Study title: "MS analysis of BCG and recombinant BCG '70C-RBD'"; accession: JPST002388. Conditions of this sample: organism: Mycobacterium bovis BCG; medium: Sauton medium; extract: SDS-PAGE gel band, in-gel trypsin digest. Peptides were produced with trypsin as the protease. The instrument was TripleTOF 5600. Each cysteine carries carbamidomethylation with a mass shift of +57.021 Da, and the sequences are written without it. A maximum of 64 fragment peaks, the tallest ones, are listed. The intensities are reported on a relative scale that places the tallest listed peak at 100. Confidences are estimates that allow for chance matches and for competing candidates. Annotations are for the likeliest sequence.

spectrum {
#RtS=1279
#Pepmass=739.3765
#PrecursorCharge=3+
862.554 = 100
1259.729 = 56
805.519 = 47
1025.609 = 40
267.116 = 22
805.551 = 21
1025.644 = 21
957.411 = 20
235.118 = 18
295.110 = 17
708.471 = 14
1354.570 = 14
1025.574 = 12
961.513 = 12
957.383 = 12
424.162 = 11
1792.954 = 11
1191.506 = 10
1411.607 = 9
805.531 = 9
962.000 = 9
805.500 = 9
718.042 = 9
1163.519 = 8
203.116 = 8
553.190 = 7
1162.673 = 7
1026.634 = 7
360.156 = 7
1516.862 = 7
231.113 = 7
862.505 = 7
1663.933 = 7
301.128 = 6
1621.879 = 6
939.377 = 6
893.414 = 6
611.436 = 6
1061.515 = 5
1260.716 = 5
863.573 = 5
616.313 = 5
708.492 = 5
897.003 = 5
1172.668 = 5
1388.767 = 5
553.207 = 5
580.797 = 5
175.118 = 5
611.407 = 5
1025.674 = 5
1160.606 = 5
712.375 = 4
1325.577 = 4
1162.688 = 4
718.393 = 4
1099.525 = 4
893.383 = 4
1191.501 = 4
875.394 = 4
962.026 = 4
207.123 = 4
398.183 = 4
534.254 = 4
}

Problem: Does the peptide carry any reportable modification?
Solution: Yes - oxidation on M1.

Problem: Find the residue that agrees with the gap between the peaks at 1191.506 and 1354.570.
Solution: Gap of 163.064 observed, consistent with residue mass 163.063 for tyrosine (Y).

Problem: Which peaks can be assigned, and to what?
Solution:
mz,ion
175.12,y1
207.12,PH-CO internal
231.11,b2-CH4SO
235.12,PH internal
267.12,a2
295.11,b2
301.13,HY internal
360.16,b3-CH4SO
398.18,PHY internal
424.16,b3
534.25,EEFK internal
553.19,b4
611.44,y5
708.47,y6
718.04,p-CH4SO(3+)
805.53,y7
862.55,y8
893.41,b7-CH4SO
897.00,y15(2+)
939.38,b7-H2O
957.41,b7
961.51,y16(2+)
962.00,y16(2+) M+1
962.03,y16(2+) M+1
1025.61,y9
1162.67,y10
1163.52,a9
1191.51,b9
1259.73,y11
1260.72,y11 M+1
1354.57,b10
1388.77,y12
1411.61,b11
1516.86,y13
1663.93,y14
1792.95,y15

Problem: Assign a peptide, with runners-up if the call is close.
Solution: M[Oxidation]FEEFKEPHYGPPPLLLR
Match confidence: near certain

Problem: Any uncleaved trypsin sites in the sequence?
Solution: The count is 1, after K6.

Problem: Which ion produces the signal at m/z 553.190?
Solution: The ion observed at m/z 553.190 is b4. It represents the first 4 residues (MFEE), charge 1+.